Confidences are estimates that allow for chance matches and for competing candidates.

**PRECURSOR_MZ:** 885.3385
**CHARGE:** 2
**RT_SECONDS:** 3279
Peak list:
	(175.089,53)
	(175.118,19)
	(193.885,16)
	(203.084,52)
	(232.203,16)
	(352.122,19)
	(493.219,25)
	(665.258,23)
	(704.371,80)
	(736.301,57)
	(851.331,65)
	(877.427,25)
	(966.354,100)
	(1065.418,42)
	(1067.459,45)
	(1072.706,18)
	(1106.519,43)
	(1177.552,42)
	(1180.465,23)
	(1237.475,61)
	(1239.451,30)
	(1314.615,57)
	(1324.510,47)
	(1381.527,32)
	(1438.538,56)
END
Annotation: [(175.089, "a2"), (175.118, "y1"), (203.084, "b2"), (493.219, "y5"), (665.258, "y7"), (736.301, "y8"), (851.331, "y9"), (966.354, "y10"), (1065.418, "y11"), (1180.465, "y12"), (1237.475, "y13"), (1324.510, "y14"), (1381.527, "y15"), (1438.538, "y16")]
Assignment: MAEGGSGDVDDAGDCSGAR [very strong, 99%]
Modifications: none
Molecular formula: C65H104N22O32S2
Calculated mass: 1768.6628 Da
Matched intensity: 63%
Bond coverage: 13 of 18
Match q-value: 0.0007
Order not shown by the fragments: M1-A2, G13-D14, C15-A18

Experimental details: Organisms in this study: Homo sapiens and Mus musculus. Digested with trypsin. Instrument used: Q Exactive.